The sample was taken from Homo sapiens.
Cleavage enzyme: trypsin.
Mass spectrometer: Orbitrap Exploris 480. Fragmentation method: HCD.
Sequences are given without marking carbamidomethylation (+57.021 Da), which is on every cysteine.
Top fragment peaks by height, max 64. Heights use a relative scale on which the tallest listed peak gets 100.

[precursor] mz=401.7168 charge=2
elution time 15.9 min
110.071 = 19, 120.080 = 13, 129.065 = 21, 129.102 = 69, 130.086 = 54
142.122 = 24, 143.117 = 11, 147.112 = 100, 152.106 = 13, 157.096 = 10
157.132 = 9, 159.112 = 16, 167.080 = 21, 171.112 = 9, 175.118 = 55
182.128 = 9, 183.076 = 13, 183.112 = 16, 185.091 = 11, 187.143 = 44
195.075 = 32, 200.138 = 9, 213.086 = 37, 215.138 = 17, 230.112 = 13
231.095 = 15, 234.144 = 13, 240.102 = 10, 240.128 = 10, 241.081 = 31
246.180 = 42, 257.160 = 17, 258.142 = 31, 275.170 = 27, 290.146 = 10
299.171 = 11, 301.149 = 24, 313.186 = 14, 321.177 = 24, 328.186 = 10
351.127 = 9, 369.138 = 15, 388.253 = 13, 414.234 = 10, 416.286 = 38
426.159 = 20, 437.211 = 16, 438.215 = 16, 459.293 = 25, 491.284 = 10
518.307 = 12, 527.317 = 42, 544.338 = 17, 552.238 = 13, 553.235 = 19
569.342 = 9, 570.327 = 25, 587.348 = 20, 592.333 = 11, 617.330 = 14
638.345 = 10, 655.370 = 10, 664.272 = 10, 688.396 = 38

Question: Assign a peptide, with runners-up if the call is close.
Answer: EEQGLVK
Match probability: 0.90

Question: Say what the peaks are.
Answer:
- 129.102: y1-H2O
- 130.086: y1-NH3
- 147.112: y1
- 231.095: a2
- 241.081: b2-H2O
- 246.180: y2
- 299.171: internal QGL
- 369.138: b3-H2O
- 416.286: y4
- 426.159: b4-H2O
- 527.317: y5-NH3
- 544.338: y5
- 655.370: y6-H2O

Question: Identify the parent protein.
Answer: rRNA-processing protein UTP23 homolog (UTP23, Q9BRU9), residues 180 to 186.

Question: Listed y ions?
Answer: y1, y2, y4 and y5.

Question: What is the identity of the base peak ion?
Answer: Peak at m/z 147.112, assigned y1: the last residue (K), charge 1+.